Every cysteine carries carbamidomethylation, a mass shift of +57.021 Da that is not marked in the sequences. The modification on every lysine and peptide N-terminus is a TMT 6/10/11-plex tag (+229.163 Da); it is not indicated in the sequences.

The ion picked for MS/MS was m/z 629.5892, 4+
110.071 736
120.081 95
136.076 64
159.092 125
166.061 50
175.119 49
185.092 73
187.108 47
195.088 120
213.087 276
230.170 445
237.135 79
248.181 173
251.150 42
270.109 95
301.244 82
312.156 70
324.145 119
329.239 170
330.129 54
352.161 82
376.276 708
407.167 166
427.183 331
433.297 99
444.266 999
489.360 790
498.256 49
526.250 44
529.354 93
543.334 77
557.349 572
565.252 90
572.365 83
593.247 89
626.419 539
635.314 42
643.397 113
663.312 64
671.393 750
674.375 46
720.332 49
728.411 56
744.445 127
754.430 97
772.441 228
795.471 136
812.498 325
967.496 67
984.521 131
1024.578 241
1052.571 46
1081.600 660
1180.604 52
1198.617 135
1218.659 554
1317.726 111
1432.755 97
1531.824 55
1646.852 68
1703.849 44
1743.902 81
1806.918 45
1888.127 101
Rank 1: VDINTPDVDVHGPDWHLK, 0.99
Modified residues: only the fixed ones
Explained intensity: 89%
Cleavages seen: 16 of 17
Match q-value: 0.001
Measured neutral mass: 2514.328 Da
Order not shown by the fragments: P13-D14
Interpreted peaks:
H immonium	110.071
W immonium	159.092
PD-CO internal	185.092
HG internal	195.088
PD internal	213.087
intact tag	230.170
VH internal	237.135
HL internal	251.150
GPD internal	270.109
a1	301.244
PDV internal	312.156
WH internal	324.145
b1	329.239
DVD internal	330.129
DVH internal	352.161
y1	376.276
HGPD internal	407.167
PDVD internal	427.183
b2	444.266
y2	489.360
PDVDV internal	526.250
a3	529.354
b3	557.349
y3	626.419
a4	643.397
PDVDVH internal	663.312
b4	671.393
a5	744.445
b5-H2O	754.430
b5	772.441
y4-NH3	795.471
y4	812.498
b7-NH3	967.496
b7	984.521
y6	1024.578
y7	1081.600
b9-H2O	1180.604
b9	1198.617
y8	1218.659
y9	1317.726
y10	1432.755
y11	1531.824
y12	1646.852
b14	1703.849
y13	1743.902

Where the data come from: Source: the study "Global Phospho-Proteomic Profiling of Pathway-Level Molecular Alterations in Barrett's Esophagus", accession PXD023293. This one is from Homo sapiens. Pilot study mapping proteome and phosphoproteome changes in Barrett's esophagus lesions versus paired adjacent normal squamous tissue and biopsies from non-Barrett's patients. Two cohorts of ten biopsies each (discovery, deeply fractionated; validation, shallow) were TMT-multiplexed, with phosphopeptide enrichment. Biopsies lysed in 8 M urea, homogenized, reduced/alkylated, trypsin digested, TMT-11plex labelled and pooled; offline reverse-phase fractionation (discovery cohort); TiO2 phosphopeptide enrichment; Easy nLC 1200 nanoflow LC on Q Exactive HF-X, HCD; MaxQuant search. Sample details: material: esophageal biopsy; multiplexed: Barrett's esophagus, paired adjacent normal and non-Barrett's control biopsies. The proteins had been digested by trypsin. Spectra were acquired on Q Exactive HF-X. Peaks come from MaxQuant's processed lists, in which most multiply charged fragments are given as 1+.